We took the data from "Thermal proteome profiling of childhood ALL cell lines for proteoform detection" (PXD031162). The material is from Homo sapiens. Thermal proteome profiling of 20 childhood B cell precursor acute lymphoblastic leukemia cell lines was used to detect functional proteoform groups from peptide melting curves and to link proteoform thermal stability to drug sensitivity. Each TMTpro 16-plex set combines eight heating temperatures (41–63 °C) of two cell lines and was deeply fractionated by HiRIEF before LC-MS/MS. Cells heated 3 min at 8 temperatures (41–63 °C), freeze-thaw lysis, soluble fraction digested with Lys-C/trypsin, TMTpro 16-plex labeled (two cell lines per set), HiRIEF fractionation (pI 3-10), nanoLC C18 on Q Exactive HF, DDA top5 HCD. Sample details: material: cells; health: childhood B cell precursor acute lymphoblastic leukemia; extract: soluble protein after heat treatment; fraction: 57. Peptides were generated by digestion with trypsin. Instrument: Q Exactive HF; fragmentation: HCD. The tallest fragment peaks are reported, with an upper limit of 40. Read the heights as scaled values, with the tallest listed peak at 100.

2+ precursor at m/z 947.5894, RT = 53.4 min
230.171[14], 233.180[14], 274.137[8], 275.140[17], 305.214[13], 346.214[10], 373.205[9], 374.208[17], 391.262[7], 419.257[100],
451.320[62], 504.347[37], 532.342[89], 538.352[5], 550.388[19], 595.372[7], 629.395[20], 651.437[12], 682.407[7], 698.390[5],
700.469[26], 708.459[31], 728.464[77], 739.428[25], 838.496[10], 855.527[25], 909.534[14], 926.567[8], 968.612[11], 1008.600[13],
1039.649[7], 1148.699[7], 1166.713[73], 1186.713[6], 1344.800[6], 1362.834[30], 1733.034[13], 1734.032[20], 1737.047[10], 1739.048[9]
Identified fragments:
451.320	y1 +K(tmtpro)
550.388	y2 +V
651.437	y3 +T
708.459	y4 +G
855.527	y5 +F
968.612	y6 +L
1166.713	y8 +PT
1362.834	y10 +PV
419.257	b1 +(tmtpro)-N
532.342	b2 +L
629.395	b3 +P
728.464	b4 +V
926.567	b6 +PT
1039.649	b7 +L
1186.713	b8 +F
838.496	y5-NH3
1148.699	y8-H2O
909.534	b6-NH3
391.262	a1
504.347	a2
700.469	a4
305.214	tag ion
First choice: (tmtpro)-NLPVPTLFGTVK(tmtpro) (99%)
Theoretical neutral mass: 1893.1585 Da; Precursor mass error: +3.1 ppm; Matched intensity: 77%; Cleavages seen: 10 of 11; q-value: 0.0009; Species: Homo sapiens; Measured neutral mass: 1893.164 Da; Termini: one end was not made by the enzyme; Stretches of unproven order: P5-T6